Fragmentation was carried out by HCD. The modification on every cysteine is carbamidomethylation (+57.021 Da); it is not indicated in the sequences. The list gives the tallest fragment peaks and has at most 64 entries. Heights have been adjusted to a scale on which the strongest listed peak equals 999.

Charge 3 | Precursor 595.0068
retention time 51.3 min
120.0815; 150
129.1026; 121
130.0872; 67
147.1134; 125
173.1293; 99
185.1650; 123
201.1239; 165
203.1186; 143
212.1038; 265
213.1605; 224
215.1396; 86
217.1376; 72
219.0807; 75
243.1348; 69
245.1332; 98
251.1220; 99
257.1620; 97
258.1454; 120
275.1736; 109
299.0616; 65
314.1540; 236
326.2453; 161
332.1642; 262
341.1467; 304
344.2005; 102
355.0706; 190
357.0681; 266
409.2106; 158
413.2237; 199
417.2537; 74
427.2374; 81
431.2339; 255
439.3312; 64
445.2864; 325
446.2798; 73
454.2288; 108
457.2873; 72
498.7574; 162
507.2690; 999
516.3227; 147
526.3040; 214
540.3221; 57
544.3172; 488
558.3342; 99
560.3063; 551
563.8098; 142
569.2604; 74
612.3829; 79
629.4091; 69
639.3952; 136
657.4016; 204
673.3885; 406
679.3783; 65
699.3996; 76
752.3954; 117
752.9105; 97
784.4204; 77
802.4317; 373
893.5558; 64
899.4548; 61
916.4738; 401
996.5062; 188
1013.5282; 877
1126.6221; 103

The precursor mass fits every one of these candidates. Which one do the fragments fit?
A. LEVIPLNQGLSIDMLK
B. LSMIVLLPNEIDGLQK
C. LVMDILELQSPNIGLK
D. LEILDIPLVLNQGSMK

Best fit: B
A count of matched b and y ions gives 2 for A, 14 for B, 3 for C and 2 for D.

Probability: 0.99
Ion assignments: 129.10 -> y1-H2O, 130.09 -> y1-NH3, 147.11 -> y1, 173.13 -> a2, 185.17 -> IV-CO internal, 201.12 -> b2, 212.10 -> PN internal, 213.16 -> IV internal, 215.14 -> EI-CO internal, 217.14 -> MI-CO internal, 219.08 -> SM internal, 243.13 -> EI internal, 245.13 -> MI internal, 257.16 -> y2-H2O, 258.15 -> y2-NH3, 275.17 -> y2, 314.15 -> b3-H2O, 326.25 -> IVL internal, 332.16 -> b3, 341.15 -> PNE internal, 344.20 -> MIV internal, 427.24 -> b4-H2O, 431.23 -> SMIV internal, 439.33 -> IVLL internal, 454.23 -> LPNE internal, 457.29 -> MIVL internal, 498.76 -> y9-NH3(2+), 507.27 -> y9(2+), 516.32 -> a5, 526.30 -> b5-H2O, 544.32 -> b5, 560.31 -> y5, 563.81 -> y10(2+), 569.26 -> PNEID internal, 629.41 -> a6, 639.40 -> b6-H2O, 657.40 -> b6, 673.39 -> y6, 784.42 -> y7-H2O, 802.43 -> y7, 899.45 -> y8-NH3, 916.47 -> y8, 996.51 -> y9-NH3, 1013.53 -> y9, 1126.62 -> y10